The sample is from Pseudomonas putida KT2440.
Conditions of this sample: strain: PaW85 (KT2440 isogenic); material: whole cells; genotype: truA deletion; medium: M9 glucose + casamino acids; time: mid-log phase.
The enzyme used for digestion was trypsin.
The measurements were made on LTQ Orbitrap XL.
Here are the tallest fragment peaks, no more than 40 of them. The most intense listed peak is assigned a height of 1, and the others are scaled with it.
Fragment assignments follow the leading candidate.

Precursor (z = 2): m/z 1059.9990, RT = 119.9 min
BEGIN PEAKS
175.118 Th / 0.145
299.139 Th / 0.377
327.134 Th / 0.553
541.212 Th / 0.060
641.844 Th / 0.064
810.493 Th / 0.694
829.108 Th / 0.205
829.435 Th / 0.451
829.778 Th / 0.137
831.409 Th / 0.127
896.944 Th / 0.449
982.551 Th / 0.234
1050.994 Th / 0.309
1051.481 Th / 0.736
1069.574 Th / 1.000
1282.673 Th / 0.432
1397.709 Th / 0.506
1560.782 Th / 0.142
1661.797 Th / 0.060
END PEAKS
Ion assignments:
y1	175.118
y7	810.493
y9	982.551
y10	1069.574
y12	1282.673
y12++	641.844
y13	1397.709
y14	1560.782
y15	1661.797
y15++	831.409
y16++	896.944
b2	327.134
b4-H2O	541.212
a2	299.139
p-H2O++	1050.994
p-NH3++	1051.481
Hits:
- YYMTYDNVSGDHSGLKLR (0.75)
- YYMTYDNVSGDHSGIKLR (0.25)
These differ only by I and L, which have the same mass.